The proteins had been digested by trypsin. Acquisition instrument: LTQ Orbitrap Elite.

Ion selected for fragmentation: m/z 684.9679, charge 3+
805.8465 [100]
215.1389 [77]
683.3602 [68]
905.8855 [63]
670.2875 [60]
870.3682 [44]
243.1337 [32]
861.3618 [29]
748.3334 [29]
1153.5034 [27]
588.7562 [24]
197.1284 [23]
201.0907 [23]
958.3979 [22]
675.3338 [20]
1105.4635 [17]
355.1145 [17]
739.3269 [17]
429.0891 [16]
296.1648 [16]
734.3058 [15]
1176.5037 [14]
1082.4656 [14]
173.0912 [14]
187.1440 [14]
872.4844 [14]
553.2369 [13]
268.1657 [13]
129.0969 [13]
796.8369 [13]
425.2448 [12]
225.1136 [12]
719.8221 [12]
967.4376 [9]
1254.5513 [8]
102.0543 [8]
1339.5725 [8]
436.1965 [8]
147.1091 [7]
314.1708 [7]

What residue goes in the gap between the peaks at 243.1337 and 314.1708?
Difference 71.0371, in line with alanine (A) (residue mass 71.0371).

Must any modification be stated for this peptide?
Yes. Modification entry: deamidation on N5.

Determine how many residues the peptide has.
19 residues in total.

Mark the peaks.
y7: 734.31
y9: 958.40
y10: 1105.46
y10^2+: 553.24
y11: 1176.50
y11^2+: 588.76
y12: 1339.57
y12^2+: 670.29
y13^2+: 719.82
y14^2+: 748.33
y15^2+: 805.85
y16^2+: 870.37
y17^2+: 905.89
b2: 243.13
b3: 314.17
y14-H2O^2+: 739.33
y15-H2O^2+: 796.84
y16-H2O^2+: 861.36
a1: 102.05
a2: 215.14

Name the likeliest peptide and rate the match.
{"ELAEN[+0.9840]GVYAFSHSDEGGNR": "99%"}